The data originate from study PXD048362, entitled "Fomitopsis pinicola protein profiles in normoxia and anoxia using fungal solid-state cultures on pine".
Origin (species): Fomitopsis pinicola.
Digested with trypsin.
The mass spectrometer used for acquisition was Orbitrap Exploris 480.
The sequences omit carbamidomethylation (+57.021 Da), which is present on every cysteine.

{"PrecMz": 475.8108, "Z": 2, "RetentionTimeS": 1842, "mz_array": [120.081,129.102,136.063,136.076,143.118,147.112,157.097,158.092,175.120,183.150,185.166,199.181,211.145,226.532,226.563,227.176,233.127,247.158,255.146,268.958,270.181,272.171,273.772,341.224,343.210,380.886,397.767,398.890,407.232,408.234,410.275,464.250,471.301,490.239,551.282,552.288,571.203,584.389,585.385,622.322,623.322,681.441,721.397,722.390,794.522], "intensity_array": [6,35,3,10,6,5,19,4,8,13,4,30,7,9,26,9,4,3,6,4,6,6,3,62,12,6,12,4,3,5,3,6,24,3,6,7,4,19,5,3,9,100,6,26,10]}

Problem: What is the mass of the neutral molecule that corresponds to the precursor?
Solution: 949.607 Da, found by subtracting 1.00728 from the m/z and multiplying the difference by 2.

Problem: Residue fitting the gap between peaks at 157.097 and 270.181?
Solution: Delta = 113.084; match: leucine or isoleucine (L/I) (residue mass 113.084).

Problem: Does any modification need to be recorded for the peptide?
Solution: No reportable modification.

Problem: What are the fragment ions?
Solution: y_1 175.12, y_2 272.17, y_3 343.21, y_4 471.30, y_5 584.39, y_6 681.44, y_6(2+) 341.22, y_7 794.52, y_7(2+) 397.77, b_2 157.10, b_3 270.18, y_1-17 158.09, y_2-17 255.15, a_2 129.10, internal LP-28 183.15, internal LP 211.15, internal PLKA 410.28

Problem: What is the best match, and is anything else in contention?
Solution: GVLPLKAPR
Reliability: 0.99
Other contenders: none found

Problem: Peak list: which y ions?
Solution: y1, y2, y3, y4, y5, y6 and y7.